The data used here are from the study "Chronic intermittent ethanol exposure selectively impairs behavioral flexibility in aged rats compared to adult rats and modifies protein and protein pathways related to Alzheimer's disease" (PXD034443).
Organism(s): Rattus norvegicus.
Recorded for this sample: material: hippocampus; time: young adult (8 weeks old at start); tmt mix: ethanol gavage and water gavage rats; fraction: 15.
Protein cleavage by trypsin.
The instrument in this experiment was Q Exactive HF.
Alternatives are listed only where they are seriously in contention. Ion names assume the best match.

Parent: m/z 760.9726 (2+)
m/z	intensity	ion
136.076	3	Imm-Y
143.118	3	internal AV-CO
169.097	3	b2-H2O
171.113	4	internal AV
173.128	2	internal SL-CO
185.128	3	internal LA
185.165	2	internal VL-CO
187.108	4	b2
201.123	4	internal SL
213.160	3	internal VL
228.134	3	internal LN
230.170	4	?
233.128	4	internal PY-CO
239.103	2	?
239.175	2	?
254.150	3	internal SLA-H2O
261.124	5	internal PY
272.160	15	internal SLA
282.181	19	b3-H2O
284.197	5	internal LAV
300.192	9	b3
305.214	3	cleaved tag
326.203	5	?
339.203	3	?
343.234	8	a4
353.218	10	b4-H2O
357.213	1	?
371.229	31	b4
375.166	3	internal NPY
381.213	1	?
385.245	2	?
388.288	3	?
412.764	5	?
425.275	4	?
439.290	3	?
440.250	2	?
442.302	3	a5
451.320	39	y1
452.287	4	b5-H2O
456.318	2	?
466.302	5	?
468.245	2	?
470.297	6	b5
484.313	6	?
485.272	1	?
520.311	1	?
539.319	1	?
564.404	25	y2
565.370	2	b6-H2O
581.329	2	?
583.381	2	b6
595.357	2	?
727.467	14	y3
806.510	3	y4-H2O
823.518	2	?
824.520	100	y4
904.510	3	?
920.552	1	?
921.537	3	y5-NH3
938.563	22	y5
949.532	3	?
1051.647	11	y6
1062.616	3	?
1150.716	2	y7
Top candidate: VSLAVLNPYIK[+304.2071]
Confidence: 99%
Could also be: -
PTMs: a TMTpro tag on K11
Theoretical neutral mass: 1519.9299 Da
Cleavages seen: 9 of 10
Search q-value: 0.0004
Residues the ladder does not order: V1-S2